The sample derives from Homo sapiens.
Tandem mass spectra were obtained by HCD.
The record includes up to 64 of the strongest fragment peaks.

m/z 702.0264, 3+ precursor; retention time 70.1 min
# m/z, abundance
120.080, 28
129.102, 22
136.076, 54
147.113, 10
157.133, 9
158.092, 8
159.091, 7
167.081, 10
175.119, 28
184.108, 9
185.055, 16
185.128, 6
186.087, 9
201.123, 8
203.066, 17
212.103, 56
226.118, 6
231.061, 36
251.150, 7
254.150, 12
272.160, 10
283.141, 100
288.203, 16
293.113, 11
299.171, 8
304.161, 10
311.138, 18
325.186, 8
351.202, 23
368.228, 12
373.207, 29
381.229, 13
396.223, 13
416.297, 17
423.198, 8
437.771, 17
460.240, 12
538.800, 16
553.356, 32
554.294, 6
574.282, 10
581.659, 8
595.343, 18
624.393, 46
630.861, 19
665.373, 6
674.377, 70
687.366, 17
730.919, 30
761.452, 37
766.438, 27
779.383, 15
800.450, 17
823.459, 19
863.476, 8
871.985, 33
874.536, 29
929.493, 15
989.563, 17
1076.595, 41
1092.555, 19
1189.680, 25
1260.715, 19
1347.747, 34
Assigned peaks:
| m/z | ion |
|---|---|
| 157.133 | int. AL-CO |
| 158.092 | y1-NH3 |
| 175.119 | y1 |
| 184.108 | int. PN-CO |
| 185.128 | int. AL |
| 186.087 | int. NA |
| 201.123 | int. LS |
| 203.066 | a2 |
| 212.103 | int. PN |
| 231.061 | b2 |
| 251.150 | int. LH |
| 254.150 | int. ALS-H2O |
| 272.160 | int. ALS |
| 283.141 | int. PNA |
| 288.203 | y2 |
| 299.171 | int. NAL |
| 381.229 | y6++ |
| 396.223 | int. PNAL |
| 416.297 | y3 |
| 437.771 | y7++ |
| 538.800 | y9++ |
| 553.356 | y4 |
| 554.294 | int. PNALSA |
| 581.659 | y16+++ |
| 595.343 | y10++ |
| 624.393 | y5 |
| 630.861 | y11++ |
| 665.373 | y12-H2O++ |
| 674.377 | y12++ |
| 730.919 | y13++ |
| 761.452 | y6 |
| 766.438 | y14++ |
| 823.459 | y15++ |
| 863.476 | y16-NH3++ |
| 871.985 | y16++ |
| 874.536 | y7 |
| 989.563 | y8 |
| 1076.595 | y9 |
| 1189.680 | y10 |
| 1260.715 | y11 |
| 1347.747 | y12 |
Peptide call: DDMPNALSALSDLHAHKLR
Posterior probability: 0.99
Other contenders: nothing close
Modified residues: none | Chemical formula: C89H146N28O29S | Calculated monoisotopic mass: 2103.0531 Da | Mass error: +2.0 ppm | Matched intensity: 71% | Cleavages seen: 17 of 18 | Protein: Hemoglobin subunit alpha (HBA1, P69905) | Neutral mass: 2103.057 Da | Residues whose order the peaks leave open: none